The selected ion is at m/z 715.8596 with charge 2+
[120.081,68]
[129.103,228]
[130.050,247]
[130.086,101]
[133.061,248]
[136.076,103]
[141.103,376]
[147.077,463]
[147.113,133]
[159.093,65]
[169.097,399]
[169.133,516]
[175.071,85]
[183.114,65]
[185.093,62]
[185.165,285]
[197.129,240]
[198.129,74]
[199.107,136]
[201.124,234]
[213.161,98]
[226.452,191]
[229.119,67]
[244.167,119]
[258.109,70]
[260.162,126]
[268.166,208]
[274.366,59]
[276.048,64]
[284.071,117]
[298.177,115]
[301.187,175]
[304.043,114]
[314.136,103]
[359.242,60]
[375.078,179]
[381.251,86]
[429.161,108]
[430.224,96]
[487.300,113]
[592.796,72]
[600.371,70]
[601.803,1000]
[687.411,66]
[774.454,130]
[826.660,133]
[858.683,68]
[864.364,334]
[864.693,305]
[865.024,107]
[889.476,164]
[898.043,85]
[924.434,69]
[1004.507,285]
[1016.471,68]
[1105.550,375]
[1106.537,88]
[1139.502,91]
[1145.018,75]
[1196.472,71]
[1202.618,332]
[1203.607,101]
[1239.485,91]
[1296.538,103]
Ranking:
  EVPTDDSSLGALAR	firm, 99%
Modified residues: none | Elemental formula: C59H99N17O24 | Intensity explained: 31% | Backbone bonds with an ion: 9 of 13 | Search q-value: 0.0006 | Order taken from the database: E1-V2, G10-A11, L12-R14
Explained peaks:
[120.081,68] (unassigned)
[129.103,228] (unassigned)
[130.050,247] (unassigned)
[130.086,101] (unassigned)
[133.061,248] (unassigned)
[136.076,103] (unassigned)
[141.103,376] (unassigned)
[147.077,463] (unassigned)
[147.113,133] (unassigned)
[159.093,65] (unassigned)
[169.097,399] (unassigned)
[169.133,516] (unassigned)
[175.071,85] (unassigned)
[183.114,65] (unassigned)
[185.093,62] (unassigned)
[185.165,285] (unassigned)
[197.129,240] (unassigned)
[198.129,74] (unassigned)
[199.107,136] (unassigned)
[201.124,234] (a2)
[213.161,98] (unassigned)
[226.452,191] (unassigned)
[229.119,67] (b2)
[244.167,119] (unassigned)
[258.109,70] (unassigned)
[260.162,126] (unassigned)
[268.166,208] (unassigned)
[274.366,59] (unassigned)
[276.048,64] (unassigned)
[284.071,117] (unassigned)
[298.177,115] (a3)
[301.187,175] (unassigned)
[304.043,114] (unassigned)
[314.136,103] (internal PTD)
[359.242,60] (y3)
[375.078,179] (unassigned)
[381.251,86] (unassigned)
[429.161,108] (internal PTDD)
[430.224,96] (unassigned)
[487.300,113] (y5)
[592.796,72] (y12-18^2+)
[600.371,70] (y6)
[601.803,1000] (y12^2+)
[687.411,66] (y7)
[774.454,130] (y8)
[826.660,133] (unassigned)
[858.683,68] (unassigned)
[864.364,334] (unassigned)
[864.693,305] (unassigned)
[865.024,107] (unassigned)
[889.476,164] (y9)
[898.043,85] (unassigned)
[924.434,69] (unassigned)
[1004.507,285] (y10)
[1016.471,68] (unassigned)
[1105.550,375] (y11)
[1106.537,88] (unassigned)
[1139.502,91] (unassigned)
[1145.018,75] (unassigned)
[1196.472,71] (unassigned)
[1202.618,332] (y12)
[1203.607,101] (unassigned)
[1239.485,91] (unassigned)
[1296.538,103] (unassigned)

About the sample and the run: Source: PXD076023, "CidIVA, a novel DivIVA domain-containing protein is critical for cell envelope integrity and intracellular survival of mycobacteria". Recorded for this sample: organism: Mycobacterium smegmatis; material: cell lysate immunoprecipitate; treatment: anti-FLAG pull-down; time: 12 h growth. Proteins were digested with trypsin. The mass spectrometer used was orbitrap, with HCD as the fragmentation method.